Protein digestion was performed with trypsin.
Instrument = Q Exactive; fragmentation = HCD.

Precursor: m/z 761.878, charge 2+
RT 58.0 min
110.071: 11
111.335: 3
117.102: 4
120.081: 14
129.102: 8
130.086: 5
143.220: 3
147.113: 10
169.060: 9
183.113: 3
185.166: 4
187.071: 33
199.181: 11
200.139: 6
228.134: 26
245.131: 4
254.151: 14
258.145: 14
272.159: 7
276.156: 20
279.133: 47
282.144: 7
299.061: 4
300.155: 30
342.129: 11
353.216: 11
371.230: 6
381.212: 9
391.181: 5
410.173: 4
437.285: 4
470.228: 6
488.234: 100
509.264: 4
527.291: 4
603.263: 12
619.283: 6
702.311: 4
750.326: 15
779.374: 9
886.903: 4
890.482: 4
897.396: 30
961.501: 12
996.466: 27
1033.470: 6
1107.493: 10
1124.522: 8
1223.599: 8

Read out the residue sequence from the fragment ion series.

A precursor at m/z 761.878 with charge 2+ means a neutral mass of 1521.741 Da.

From a start of water plus a proton (19.018), the y ions read from the C-terminal end:
y1 147.113: +128.095 = K
y2 276.156: +129.043 = E
y3 391.181: +115.025 = D
y4 488.234: +97.053 = P
y5 603.263: +115.029 = D
y6 750.326: +147.063 = F
y7 897.396: +147.070 = F
y8 996.466: +99.070 = V
y9 1124.522: +128.056 = Q
y10 1223.599: +99.077 = V
End of the y ladder to MH+: 299.15 = perhaps L/I + W (order unknown)

b ions: N-terminus first, starting mass one proton (1.007):
b(n) 187.071: +186.064 = perhaps W, or A + D, or E + G (order unknown)
b(n) 300.155: +113.084 = L/I

Partial sequence: [186.064]LVQVFFDPDEK. I and L are not distinguished.

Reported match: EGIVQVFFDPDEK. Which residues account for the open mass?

186.064 = EG (calculated 186.064)
The whole peptide comes to 1521.735 Da, against 1521.741 measured.

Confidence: 99%
Assignments: 120.081 (imm F), 129.102 (y1-H2O), 130.086 (y1-NH3), 147.113 (y1), 169.060 (b2-H2O), 187.071 (b2), 200.139 (internal VQ-CO), 228.134 (internal VQ), 258.145 (y2-H2O), 272.159 (a3), 276.156 (y2), 282.144 (b3-H2O), 300.155 (b3), 342.129 (internal PDE), 381.212 (b4-H2O), 391.181 (y3), 410.173 (internal FFD), 470.228 (y4-H2O), 488.234 (y4), 509.264 (b5-H2O), 603.263 (y5), 750.326 (y6), 897.396 (y7), 996.466 (y8), 1107.493 (y9-NH3), 1124.522 (y9), 1223.599 (y10)